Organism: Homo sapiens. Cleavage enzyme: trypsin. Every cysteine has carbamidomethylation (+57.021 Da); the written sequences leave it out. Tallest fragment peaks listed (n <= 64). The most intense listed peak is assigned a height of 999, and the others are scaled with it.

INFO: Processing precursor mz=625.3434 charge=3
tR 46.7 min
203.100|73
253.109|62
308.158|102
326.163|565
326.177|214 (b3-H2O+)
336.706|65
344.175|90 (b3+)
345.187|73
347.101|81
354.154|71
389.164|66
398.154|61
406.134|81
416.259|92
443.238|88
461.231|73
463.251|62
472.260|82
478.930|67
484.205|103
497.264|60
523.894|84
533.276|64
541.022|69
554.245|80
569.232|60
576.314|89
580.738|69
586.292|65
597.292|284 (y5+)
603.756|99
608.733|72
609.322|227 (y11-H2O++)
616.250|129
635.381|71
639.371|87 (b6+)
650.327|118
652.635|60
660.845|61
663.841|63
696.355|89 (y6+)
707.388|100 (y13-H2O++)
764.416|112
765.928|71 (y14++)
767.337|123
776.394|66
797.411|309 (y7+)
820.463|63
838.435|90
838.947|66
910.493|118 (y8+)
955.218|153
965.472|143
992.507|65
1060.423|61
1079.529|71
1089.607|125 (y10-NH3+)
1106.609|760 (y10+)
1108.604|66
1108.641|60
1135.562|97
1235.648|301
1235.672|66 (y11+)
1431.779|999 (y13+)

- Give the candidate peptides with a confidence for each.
  LTEVPVEPVLTVHPESK (99%)

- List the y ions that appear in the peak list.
  y5, y6, y7, y8, y10, y11, y13 and y14.

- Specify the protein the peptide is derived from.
  Pinin (PNN, Q9H307), residues 537 to 553.